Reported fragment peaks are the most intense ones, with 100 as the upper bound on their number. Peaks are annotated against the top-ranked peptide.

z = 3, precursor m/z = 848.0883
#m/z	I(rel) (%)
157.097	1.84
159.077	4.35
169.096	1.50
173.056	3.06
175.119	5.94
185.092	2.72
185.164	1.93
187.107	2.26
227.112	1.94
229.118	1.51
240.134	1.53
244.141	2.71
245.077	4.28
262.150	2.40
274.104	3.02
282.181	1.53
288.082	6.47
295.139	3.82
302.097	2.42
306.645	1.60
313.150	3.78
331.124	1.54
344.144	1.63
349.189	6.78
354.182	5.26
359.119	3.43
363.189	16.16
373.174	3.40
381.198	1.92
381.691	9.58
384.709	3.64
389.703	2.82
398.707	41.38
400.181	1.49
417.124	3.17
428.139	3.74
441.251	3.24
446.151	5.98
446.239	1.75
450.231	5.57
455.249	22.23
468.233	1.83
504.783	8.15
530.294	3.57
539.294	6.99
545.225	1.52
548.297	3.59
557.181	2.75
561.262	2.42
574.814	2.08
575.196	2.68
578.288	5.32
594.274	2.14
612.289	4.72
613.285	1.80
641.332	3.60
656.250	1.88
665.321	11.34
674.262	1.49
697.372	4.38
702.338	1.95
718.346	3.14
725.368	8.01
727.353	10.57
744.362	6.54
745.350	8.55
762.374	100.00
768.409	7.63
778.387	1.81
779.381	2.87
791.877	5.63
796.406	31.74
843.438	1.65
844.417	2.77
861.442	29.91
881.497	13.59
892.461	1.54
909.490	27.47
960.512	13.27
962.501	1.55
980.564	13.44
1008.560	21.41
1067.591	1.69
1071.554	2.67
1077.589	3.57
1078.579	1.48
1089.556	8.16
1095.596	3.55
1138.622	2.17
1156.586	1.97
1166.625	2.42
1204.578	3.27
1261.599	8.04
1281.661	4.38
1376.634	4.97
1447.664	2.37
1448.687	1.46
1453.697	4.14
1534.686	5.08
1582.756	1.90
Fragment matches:
- y1 +R, 175.119
- y2 +S, 262.150
- y4 +ST, 450.231
- y5 +Q, 578.288
- y6 +S, 665.321
- y7 +P, 762.374
- y7(2+), 381.691
- y8 +V, 861.442
- y9 +V, 960.512
- y10 +E, 1089.556
- y11 +D, 1204.578
- y12 +G, 1261.599
- y13 +D, 1376.634
- y14 +A, 1447.664
- y15 +S, 1534.686
- b2 +SR, 244.141
- b3 +H, 381.198
- b4 +S, 468.233
- b6 +GS, 612.289
- b6(2+), 306.645
- b7 +L, 725.368
- b7(2+), 363.189
- b8 +A, 796.406
- b8(2+), 398.707
- b9 +L, 909.490
- b9(2+), 455.249
- b10 +V, 1008.560
- b10(2+), 504.783
- b11 +S, 1095.596
- b11(2+), 548.297
- b12 +A, 1166.625
- b13 +D, 1281.661
- b13(2+), 641.332
- b15 +GD, 1453.697
- b15(2+), 727.353
- b16 +E, 1582.756
- b16(2+), 791.877
- y5-17, 561.262
- y7-18, 744.362
- y7-17, 745.350
- y7-17(2+), 373.174
- y8-18, 843.438
- y8-17, 844.417
- y10-18, 1071.554
- b2-17, 227.112
- b6-18, 594.274
- b7-18(2+), 354.182
- b8-18, 778.387
- b8-17, 779.381
- b8-18(2+), 389.703
- b9-17, 892.461
- b9-18(2+), 446.239
- b11-18, 1077.589
- b11-18(2+), 539.294
- b12-18(2+), 574.814
- b15-18(2+), 718.346
- a7, 697.372
- a8, 768.409
- a9, 881.497
- a10, 980.564
- a11, 1067.591
- int PS-28, 157.097
- int SA, 159.077
- int VS-18, 169.096
- int DG, 173.056
- int PS, 185.092
- int VS, 187.107
- int EV, 229.118
- int DE, 245.077
- int SAD, 274.104
- int DGD, 288.082
- int PSQ-18, 295.139
- int GDE, 302.097
- int PSQ, 313.150
- int SADG, 331.124
- int DEV, 344.144
- int ADGD, 359.119
- int PSQS, 400.181
- int DGDE, 417.124
Peptide call: SRHSGSLALVSADGDEVVPSQSTSR
Assignment confidence: near certain
PTMs: none | Calculated mass: 2541.2419 Da | Error: +0.5 ppm | Intensity explained: 92% | Backbone bonds with an ion: 21 of 24 | Neutral mass: 2541.243 Da | Stretches of unproven order: S1-R2, G5-S6, S22-T23

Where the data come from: The sample: run type: standard. Dissociation method: HCD. No biological sample was used; the peptides were synthesised.